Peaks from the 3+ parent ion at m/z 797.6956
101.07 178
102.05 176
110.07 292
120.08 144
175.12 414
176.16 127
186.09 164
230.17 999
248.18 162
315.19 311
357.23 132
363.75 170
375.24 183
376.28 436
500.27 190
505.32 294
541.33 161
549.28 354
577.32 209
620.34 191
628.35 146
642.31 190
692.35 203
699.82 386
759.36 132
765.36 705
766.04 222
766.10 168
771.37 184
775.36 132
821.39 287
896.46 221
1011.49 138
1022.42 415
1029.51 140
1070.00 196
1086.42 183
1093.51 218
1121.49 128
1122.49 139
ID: (+229.16)-M(+15.99)TVDESGQLVSC(+57.02)SM(+15.99)DDTVR
Reliability: strong, 90%
Modifications: a TMT 6/10/11-plex tag on the N-terminus, oxidation on M1, carbamidomethylation on C12 and oxidation on M14
Mass error: +2.0 ppm
Matched intensity: 44%
Backbone bonds with an ion: 7 of 18
From protein: WD repeat-containing protein 1 (Wdr1, Q5RKI0)
Protein's organism: Rattus norvegicus
Measured neutral mass: 2390.065 Da
Residues whose order the peaks leave open: M1-V3, S6-Q8, L9-V10, S11-D16, T17-V18
Ion assignments: imm(Q) = 101.07, imm(E) = 102.05, y1 = 175.12, whole tag = 230.17, y3-H2O = 357.23, y3 = 375.24, b3 = 577.32, b4-CH4SO = 628.35, b4 = 692.35, y7-CH4SO = 775.36, b5 = 821.39, y9-CH4SO = 1022.42, b8-CH4SO = 1029.51, y9 = 1086.42, b8 = 1093.51, y10-CH4SO = 1121.49, y10-CH4SO isotope = 1122.49

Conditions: Sample origin: Rattus norvegicus. RIPA lysis, TCEP reduction, iodoacetamide alkylation, methanol/chloroform precipitation, trypsin/LysC digestion, TMT10plex labelling and pooling, TiO2 phosphopeptide enrichment; nano RP-LC MS/MS on an LTQ Orbitrap Elite with C18 PepMap columns. Protein digestion was performed with trypsin. The mass spectrometer was LTQ Orbitrap Elite.